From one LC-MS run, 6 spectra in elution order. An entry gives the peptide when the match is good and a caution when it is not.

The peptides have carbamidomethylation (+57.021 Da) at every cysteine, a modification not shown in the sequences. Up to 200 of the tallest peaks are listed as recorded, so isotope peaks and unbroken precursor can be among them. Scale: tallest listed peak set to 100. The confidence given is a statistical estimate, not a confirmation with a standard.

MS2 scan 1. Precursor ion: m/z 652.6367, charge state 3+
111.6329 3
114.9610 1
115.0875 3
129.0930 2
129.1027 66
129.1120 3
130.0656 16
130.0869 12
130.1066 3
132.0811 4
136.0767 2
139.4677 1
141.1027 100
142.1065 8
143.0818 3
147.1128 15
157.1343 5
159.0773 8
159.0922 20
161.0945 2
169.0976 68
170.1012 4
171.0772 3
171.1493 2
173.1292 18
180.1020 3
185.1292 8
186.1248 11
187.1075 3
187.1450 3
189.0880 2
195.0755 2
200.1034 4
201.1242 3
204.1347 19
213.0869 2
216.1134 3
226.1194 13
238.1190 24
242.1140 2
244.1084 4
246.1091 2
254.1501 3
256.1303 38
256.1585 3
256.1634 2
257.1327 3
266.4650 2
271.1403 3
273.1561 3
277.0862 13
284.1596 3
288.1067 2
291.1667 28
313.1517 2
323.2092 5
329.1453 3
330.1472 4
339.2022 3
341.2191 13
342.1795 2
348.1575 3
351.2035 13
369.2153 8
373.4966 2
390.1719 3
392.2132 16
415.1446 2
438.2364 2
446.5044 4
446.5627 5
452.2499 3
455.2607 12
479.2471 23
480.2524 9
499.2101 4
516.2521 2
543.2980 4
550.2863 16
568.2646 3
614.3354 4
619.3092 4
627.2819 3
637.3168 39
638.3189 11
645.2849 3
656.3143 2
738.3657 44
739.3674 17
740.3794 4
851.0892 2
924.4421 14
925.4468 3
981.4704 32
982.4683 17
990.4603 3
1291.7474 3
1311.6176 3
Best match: PASIM(ox)ESDKGWTSASTSGK
Probability: 99%
Observed mass: 1954.888 Da; Order taken from the database: P1-A2, S7-K9
Ion assignments:
141.1027  a_2
169.0976  b_2
129.1027  y_1-H2O
738.3657  y_8
637.3168  y_7
256.1303  b_3
981.4704  y_10
291.1667  y_3
238.1190  b_3-H2O
479.2471  y_5
159.0922  imm(W)
204.1347  y_2
173.1292  int(SI-CO)
982.4683  y_10 isotope
739.3674  y_8 isotope
550.2863  y_6
392.2132  y_4
147.1128  y_1
924.4421  y_9
277.0862  int(M(ox)E)
341.2191  a_4
351.2035  b_4-H2O
130.0869  y_1-NH3
638.3189  y_7 isotope
186.1248  y_2-H2O
480.2524  y_5 isotope
159.0773  int(AS)
369.2153  b_4
142.1065  a_2 isotope
170.1012  b_2 isotope
244.1084  int(GW)
330.1472  int(SIM(ox)-H2O)
619.3092  y_7-H2O
1311.6176  y_13
171.0772  int(TS-H2O)
452.2499  b_5-CH4SO
257.1327  b_3 isotope
273.1561  y_3-H2O
201.1242  int(SI)
348.1575  int(SIM(ox))
187.1075  y_2-NH3
645.2849  b_6
216.1134  int(GW-CO)
925.4468  y_9 isotope
390.1719  int(IM(ox)E)
627.2819  b_6-H2O
516.2521  b_5
189.0880  int(TS)
656.3143  y_13 2+
246.1091  int(SAS)

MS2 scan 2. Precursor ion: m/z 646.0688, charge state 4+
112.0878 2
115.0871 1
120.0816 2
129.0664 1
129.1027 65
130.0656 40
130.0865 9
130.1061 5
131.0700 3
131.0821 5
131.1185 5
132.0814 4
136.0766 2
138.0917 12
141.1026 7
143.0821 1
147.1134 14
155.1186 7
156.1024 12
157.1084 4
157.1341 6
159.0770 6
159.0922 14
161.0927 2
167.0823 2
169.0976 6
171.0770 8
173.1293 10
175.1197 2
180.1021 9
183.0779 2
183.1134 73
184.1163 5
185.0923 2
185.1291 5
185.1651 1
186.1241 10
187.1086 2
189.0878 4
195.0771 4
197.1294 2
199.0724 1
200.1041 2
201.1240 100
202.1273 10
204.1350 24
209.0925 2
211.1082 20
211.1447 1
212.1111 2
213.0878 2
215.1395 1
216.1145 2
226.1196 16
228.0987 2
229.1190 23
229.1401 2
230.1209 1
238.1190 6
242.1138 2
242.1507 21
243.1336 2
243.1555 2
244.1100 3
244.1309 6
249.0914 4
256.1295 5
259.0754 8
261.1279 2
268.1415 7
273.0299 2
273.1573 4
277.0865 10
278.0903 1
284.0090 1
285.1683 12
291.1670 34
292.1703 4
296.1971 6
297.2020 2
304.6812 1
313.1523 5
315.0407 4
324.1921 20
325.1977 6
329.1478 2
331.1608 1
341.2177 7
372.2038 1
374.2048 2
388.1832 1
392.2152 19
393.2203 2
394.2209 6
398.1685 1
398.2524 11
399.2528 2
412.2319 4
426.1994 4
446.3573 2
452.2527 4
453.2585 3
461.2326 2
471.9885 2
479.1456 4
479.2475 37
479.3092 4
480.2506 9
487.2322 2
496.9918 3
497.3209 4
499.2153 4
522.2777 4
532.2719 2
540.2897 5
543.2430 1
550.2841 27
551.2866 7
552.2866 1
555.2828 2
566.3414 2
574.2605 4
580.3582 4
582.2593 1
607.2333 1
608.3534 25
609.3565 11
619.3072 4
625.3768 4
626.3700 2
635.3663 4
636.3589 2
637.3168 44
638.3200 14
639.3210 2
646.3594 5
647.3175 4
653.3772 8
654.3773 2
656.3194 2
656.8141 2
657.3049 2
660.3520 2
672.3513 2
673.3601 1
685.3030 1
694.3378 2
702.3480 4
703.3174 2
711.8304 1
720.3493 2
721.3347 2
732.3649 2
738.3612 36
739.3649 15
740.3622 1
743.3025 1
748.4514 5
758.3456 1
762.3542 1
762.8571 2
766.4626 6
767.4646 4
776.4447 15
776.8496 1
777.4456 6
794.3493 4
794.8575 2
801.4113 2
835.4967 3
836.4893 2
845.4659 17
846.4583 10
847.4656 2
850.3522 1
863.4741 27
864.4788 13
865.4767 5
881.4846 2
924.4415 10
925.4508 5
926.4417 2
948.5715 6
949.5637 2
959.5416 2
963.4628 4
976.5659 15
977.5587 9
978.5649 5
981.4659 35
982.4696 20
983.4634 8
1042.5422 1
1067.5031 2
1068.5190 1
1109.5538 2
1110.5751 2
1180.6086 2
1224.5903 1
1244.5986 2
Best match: EVLQRPASIM(ox)ESDKGWTSASTSGK
Probability: 99%
Observed mass: 2580.246 Da; Order taken from the database: E1-V2, L3-R5, P6-S8, M10-E11
Ion assignments:
201.1240  a_2
129.1027  y_1-H2O
637.3168  y_7
479.2475  y_5
738.3612  y_8
981.4659  y_10
291.1670  y_3
550.2841  y_6
863.4741  b_8-H2O
608.3534  b_5-H2O
204.1350  y_2
229.1190  b_2
242.1507  int(LQ)
324.1921  b_3-H2O
211.1082  b_2-H2O
982.4696  y_10 isotope
392.2152  y_4
739.3649  y_8 isotope
776.4447  b_7-H2O
976.5659  b_9-H2O
147.1134  y_1
159.0922  imm(W)
638.3200  y_7 isotope
864.4788  b_8-H2O isotope
285.1683  int(QR)
398.2524  int(LQR)
609.3565  b_5-H2O isotope
277.0865  int(M(ox)E)
202.1273  a_2 isotope
186.1241  y_2-H2O
924.4415  y_9
130.0865  y_1-NH3
480.2506  y_5 isotope
259.0754  int(M(ox)E-H2O)
171.0770  int(TS-H2O)
341.2177  int(VLQ)
551.2866  y_6 isotope
141.1026  int(PA-CO)
159.0770  int(AS)
244.1309  int(DK)
777.4456  b_7-H2O isotope
325.1977  int(RPA)
238.1190  int(PAS-H2O)
169.0976  int(PA)
131.0821  int(AS-CO)
256.1295  int(PAS)
925.4508  y_9 isotope
130.1061  y_1-H2O isotope
313.1523  int(SDK-H2O)
865.4767  b_8-H2O 2nd isotope
273.1573  y_3-H2O
412.2319  int(RPAS)
189.0878  int(TS)
619.3072  y_7-H2O
963.4628  y_10-H2O
292.1703  y_3 isotope
497.3209  int(VLQR)
452.2527  b_4-H2O
249.0914  int(M(ox)E-CO)
479.1456  int(M(ox)ESD)
794.3493  y_15 2+
453.2585  int(QRPA)
244.1100  int(GW)
161.0927  int(TS-CO)
794.8575  y_15 2+ isotope
1109.5538  y_11
461.2326  y_5-H2O
187.1086  y_2-NH3
639.3210  y_7 2nd isotope
374.2048  y_4-H2O
656.3194  y_13 2+
261.1279  int(IM(ox))
720.3493  y_8-H2O
762.8571  y_15-CH4SO 2+ isotope
393.2203  y_4 isotope
216.1145  int(GW-CO)
532.2719  y_6-H2O
399.2528  int(LQR) isotope
721.3347  y_8-NH3
555.2828  y_11 2+
626.3700  b_5
881.4846  b_8
243.1555  int(LQ) isotope
212.1111  b_2-H2O isotope
112.0878  imm(R-NH3)
487.2322  int(DKGW)
740.3622  y_8 2nd isotope
278.0903  int(M(ox)E) isotope
552.2866  y_6 2nd isotope
304.6812  b_5-H2O 2+
388.1832  int(SDKG)
711.8304  y_14-H2O 2+
331.1608  int(SDK)
230.1209  b_2 isotope
1224.5903  y_12
372.2038  int(KGW)
762.3542  y_15-CH4SO 2+

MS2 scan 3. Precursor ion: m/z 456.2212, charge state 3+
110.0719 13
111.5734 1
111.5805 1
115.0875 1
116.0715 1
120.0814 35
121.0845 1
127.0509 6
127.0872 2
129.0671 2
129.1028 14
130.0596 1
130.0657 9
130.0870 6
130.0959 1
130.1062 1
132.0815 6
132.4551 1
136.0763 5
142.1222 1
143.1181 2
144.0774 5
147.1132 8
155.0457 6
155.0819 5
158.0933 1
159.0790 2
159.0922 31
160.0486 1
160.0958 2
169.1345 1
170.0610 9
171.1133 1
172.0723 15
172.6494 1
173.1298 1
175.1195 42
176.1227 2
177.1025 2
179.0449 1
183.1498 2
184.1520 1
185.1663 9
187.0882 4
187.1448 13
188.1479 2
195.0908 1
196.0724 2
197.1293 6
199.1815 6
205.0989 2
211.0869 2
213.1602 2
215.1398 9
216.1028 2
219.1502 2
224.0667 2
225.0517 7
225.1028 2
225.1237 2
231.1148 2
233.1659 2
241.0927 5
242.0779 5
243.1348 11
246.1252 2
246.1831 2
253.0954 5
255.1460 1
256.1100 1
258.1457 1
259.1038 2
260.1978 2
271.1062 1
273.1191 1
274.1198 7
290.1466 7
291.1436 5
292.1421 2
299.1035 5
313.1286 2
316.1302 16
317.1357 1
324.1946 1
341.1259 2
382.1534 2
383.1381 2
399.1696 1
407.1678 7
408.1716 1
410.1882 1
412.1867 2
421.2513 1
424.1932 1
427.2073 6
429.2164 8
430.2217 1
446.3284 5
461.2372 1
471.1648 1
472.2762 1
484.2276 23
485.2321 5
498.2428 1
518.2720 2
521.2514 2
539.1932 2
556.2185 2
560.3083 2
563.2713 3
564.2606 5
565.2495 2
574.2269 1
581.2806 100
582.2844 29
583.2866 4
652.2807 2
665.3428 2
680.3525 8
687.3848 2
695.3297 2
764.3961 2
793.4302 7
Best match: NGSWELVPGHN(deam)R
Probability: 99%
Observed mass: 1365.642 Da; Order taken from the database: N1-G2, W4-E5
Ion assignments:
581.2806  y_5
175.1195  y_1
159.0922  imm(W)
582.2844  y_5 isotope
484.2276  y_4
316.1302  int(WE)
172.0723  b_2
110.0719  imm(H)
243.1348  int(EL)
215.1398  int(EL-CO)
185.1663  int(LV-CO)
429.2164  int(WEL)
680.3525  y_6
274.1198  int(SW)
407.1678  int(PGHN(deam))
290.1466  y_2
793.4302  y_7
155.0457  b_2-NH3
197.1293  int(VP)
427.2073  y_3
144.0774  a_2
485.2321  y_4 isotope
291.1436  y_5 2+
241.0927  b_3-H2O
253.0954  int(HN(deam))
242.0779  b_3-NH3
155.0819  int(PG)
583.2866  y_5 2nd isotope
225.1237  int(EL-H2O)
556.2185  b_5-H2O
213.1602  int(LV)
259.1038  b_3
160.0958  imm(W) isotope
292.1421  int(PGH)
127.0872  int(PG-CO)
246.1252  int(SW-CO)
176.1227  y_1 isotope
574.2269  b_5
256.1100  int(SW-H2O)
317.1357  int(WE) isotope
430.2217  int(WEL) isotope
273.1191  y_2-NH3
408.1716  int(PGHN(deam)) isotope
169.1345  int(VP-CO)
158.0933  y_1-NH3

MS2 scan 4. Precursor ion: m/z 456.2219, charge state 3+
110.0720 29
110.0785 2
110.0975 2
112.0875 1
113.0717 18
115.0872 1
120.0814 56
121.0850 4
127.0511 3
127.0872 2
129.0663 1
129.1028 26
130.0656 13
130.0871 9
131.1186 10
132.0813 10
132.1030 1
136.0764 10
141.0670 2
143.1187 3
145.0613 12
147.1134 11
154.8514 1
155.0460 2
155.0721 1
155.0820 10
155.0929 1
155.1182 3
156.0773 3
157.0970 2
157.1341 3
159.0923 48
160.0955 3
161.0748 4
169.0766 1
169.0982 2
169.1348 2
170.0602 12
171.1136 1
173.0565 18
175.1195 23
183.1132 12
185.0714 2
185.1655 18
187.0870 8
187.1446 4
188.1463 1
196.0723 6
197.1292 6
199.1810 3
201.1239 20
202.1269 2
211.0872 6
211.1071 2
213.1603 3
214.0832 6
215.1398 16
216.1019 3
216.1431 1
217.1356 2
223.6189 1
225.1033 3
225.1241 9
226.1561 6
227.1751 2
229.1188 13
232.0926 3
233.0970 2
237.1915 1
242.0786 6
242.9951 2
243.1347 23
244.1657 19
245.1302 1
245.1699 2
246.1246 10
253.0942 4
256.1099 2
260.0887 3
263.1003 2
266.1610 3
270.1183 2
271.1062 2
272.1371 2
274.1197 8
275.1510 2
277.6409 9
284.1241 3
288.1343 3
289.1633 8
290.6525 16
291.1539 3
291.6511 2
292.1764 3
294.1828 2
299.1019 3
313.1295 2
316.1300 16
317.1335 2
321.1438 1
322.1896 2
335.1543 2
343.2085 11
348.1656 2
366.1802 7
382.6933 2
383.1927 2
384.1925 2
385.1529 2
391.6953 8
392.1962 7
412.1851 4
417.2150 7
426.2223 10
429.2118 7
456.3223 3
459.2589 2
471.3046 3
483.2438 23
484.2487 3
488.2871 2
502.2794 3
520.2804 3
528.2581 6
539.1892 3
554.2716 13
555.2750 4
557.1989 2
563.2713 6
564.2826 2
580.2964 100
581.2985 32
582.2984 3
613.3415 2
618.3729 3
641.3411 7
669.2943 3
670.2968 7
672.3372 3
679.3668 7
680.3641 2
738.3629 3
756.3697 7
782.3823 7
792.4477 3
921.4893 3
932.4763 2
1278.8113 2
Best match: N(deam)GSWELVPGHNR
Probability: 99%
Observed mass: 1365.644 Da; Order taken from the database: N1-G2
Ion assignments:
580.2964  y_5
159.0923  imm(W)
581.2985  y_5 isotope
110.0720  imm(H)
483.2438  y_4
175.1195  y_1
173.0565  b_2
290.6525  y_5 2+
145.0613  a_2
426.2223  y_3
289.1633  y_2
429.2118  int(WEL)
679.3668  y_6
563.2713  y_5-NH3
242.0786  b_3-H2O
160.0955  imm(W) isotope
484.2487  y_4 isotope
582.2984  y_5 2nd isotope
921.4893  y_8
792.4477  y_7
260.0887  b_3
232.0926  a_3
291.1539  y_5 2+ isotope
557.1989  b_5-H2O
680.3641  y_6 isotope
155.0460  b_2-H2O
272.1371  y_2-NH3
112.0875  imm(R-NH3)

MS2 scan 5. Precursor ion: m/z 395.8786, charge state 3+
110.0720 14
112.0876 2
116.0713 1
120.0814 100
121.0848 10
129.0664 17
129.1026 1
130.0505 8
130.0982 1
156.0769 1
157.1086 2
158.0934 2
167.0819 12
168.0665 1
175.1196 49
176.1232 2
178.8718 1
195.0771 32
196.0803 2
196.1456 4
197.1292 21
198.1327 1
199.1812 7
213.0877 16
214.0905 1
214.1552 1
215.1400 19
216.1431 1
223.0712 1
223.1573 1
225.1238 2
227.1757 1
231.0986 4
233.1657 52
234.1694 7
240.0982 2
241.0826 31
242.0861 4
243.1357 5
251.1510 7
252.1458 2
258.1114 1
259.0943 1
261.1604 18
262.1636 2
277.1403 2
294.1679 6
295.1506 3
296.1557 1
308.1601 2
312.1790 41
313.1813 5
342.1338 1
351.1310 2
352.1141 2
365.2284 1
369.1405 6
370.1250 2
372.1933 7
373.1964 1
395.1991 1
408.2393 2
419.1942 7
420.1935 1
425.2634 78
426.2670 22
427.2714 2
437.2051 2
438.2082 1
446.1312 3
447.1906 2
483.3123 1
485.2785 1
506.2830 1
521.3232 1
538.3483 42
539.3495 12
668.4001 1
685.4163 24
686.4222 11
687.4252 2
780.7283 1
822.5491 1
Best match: EEQ(deam)IFLLHR
Probability: 80%
Lower-ranked matches: EEQIFLLHR as its M+1 isotope [15%]
A deamidated peptide is hard to tell from a heavier isotope of the unmodified one.
Observed mass: 1184.614 Da
Ion assignments, taking the likeliest candidate:
120.0814  imm(F)
425.2634  y_3
233.1657  int(IF-CO)
175.1196  y_1
538.3483  y_4
312.1790  y_2
241.0826  b_2-H2O
685.4163  y_5
426.2670  y_3 isotope
215.1400  int(Q(deam)I-CO)
261.1604  int(IF)
110.0720  imm(H)
539.3495  y_4 isotope
686.4222  y_5 isotope
121.0848  imm(F) isotope
251.1510  int(LH)
199.1812  int(LL-CO)
234.1694  int(IF-CO) isotope
294.1679  y_2-H2O
313.1813  y_2 isotope
243.1357  int(Q(deam)I)
231.0986  a_2
242.0861  b_2-H2O isotope
295.1506  y_2-NH3
176.1232  y_1 isotope
158.0934  y_1-NH3
687.4252  y_5 2nd isotope
408.2393  y_3-NH3
370.1250  b_3-H2O
262.1636  int(IF) isotope
427.2714  y_3 2nd isotope
112.0876  imm(R-NH3)
157.1086  y_1-H2O
521.3232  y_4-NH3
296.1557  y_2-NH3 isotope
216.1431  int(Q(deam)I-CO) isotope
259.0943  b_2
223.1573  int(LH-CO)
227.1757  int(LL)

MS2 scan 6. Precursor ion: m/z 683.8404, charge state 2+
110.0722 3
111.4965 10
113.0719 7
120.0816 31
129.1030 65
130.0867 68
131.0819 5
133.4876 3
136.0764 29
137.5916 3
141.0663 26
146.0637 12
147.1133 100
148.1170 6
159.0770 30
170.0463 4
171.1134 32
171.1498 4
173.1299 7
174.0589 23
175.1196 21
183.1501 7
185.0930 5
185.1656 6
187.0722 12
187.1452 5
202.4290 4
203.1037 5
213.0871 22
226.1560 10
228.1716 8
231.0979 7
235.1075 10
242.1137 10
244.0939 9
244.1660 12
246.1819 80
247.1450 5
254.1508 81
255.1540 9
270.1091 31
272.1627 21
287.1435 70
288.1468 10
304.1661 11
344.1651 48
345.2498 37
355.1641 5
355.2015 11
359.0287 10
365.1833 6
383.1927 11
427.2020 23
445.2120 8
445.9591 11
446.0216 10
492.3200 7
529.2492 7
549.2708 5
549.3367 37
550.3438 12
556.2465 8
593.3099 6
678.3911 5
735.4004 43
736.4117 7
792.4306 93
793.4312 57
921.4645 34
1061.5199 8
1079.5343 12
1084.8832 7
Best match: (carb)-MLGTEGGEGFVVK
Probability: 99%
Observed mass: 1365.666 Da; Order taken from the database: M1-L2, G3-T4
Ion assignments:
147.1133  y_1
792.4306  y_8
254.1508  int(LGT-H2O)
246.1819  y_2
130.0867  y_1-NH3
129.1030  y_1-H2O
793.4312  y_8 isotope
735.4004  y_7
549.3367  y_5
345.2498  y_3
921.4645  y_9
171.1134  int(LG)
120.0816  imm(F)
159.0770  int(GT)
141.0663  int(GT-H2O)
213.0871  int(TE-H2O)
272.1627  int(LGT)
550.3438  y_5 isotope
187.0722  int(EG)
1079.5343  y_11
304.1661  int(GFV)
255.1540  int(LGT-H2O) isotope
244.0939  int(EGG)
1061.5199  y_11-H2O
228.1716  y_2-H2O
231.0979  int(TE)
492.3200  y_4
148.1170  y_1 isotope
678.3911  y_6
131.0819  int(GT-CO)
203.1037  int(TE-CO)
247.1450  int(FV)

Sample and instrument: Sample organism: Homo sapiens. For digestion, trypsin was used. Precursors were fragmented using HCD.